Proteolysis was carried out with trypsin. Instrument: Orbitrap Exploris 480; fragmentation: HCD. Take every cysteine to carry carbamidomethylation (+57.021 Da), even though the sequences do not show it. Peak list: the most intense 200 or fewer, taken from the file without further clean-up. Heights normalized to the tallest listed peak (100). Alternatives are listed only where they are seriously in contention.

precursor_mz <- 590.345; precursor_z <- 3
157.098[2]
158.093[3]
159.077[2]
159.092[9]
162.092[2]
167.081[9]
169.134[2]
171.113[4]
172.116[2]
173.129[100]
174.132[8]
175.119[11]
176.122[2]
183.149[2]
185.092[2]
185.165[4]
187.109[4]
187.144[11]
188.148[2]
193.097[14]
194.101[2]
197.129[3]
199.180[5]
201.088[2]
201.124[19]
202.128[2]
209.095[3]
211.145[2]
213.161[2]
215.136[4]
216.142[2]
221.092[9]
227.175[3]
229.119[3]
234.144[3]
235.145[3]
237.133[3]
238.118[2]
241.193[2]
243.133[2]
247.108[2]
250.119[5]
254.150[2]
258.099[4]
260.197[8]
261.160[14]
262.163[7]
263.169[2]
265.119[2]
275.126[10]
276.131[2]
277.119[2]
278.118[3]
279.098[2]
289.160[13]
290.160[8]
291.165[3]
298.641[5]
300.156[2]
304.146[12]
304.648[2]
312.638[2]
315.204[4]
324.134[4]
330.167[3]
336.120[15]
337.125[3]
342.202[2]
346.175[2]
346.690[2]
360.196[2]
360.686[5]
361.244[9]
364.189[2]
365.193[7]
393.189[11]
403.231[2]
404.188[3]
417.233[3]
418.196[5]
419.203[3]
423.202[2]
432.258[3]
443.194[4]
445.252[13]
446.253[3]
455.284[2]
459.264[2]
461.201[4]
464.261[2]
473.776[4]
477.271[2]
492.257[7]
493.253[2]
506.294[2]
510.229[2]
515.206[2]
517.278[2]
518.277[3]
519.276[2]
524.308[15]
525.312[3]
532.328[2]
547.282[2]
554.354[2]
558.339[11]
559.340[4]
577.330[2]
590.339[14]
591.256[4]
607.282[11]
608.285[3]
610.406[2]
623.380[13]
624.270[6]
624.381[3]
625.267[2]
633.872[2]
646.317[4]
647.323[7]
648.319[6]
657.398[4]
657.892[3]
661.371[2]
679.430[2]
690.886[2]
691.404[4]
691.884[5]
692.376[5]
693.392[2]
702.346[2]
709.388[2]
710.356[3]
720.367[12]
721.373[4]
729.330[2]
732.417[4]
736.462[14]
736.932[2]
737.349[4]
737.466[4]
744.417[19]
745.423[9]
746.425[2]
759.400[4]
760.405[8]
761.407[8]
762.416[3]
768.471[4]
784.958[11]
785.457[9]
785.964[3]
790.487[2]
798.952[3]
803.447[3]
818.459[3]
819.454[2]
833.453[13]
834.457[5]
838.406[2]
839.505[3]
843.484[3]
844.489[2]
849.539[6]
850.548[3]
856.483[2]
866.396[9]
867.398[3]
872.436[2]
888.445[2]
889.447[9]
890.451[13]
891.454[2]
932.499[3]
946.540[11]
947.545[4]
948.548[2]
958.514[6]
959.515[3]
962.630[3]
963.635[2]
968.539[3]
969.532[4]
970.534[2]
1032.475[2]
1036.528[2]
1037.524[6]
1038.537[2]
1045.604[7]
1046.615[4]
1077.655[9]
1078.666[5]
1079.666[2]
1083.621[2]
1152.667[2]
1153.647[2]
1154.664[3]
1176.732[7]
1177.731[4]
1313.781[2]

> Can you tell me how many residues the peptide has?
16 residues.

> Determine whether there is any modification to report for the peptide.
No, none.

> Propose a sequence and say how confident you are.
SLPSAHVDLLLVYTLK
Confidence in the match: very high, 99%
Competing matches: none

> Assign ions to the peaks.
ion	m/z
y2	260.20
y3	361.24
y4	524.31
y5	623.38
y6	736.46
y7	849.54
y8	962.63
y9	1077.66
y10	1176.73
y11	1313.78
y11^2	657.40
y14^2	784.96
b2	201.12
b7	692.38
b7^2	346.69
y4-H2O	506.29
a2	173.13
DLL internal	342.20
VYT-H2O internal	346.18
VYT internal	364.19
PSAH internal	393.19
AHVD internal	423.20
DLLL internal	455.28
LVYT internal	477.27
PSAHV internal	492.26
PSAHVD internal	607.28
a2 isotope	174.13
b2 isotope	202.13
y4 isotope	525.31
PSAHVD internal isotope	608.29
y5 isotope	624.38
y6 isotope	737.47
y14^2 isotope	785.46
y14^2 2nd isotope	785.96
y7 isotope	850.55
y8 isotope	963.64
y9 isotope	1078.67
y9 2nd isotope	1079.67
y10 isotope	1177.73

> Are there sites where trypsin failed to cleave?
None present.

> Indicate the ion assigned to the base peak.
The signal at m/z 173.129 corresponds to a2, namely the first 2 residues (SL), charge 1+, minus CO.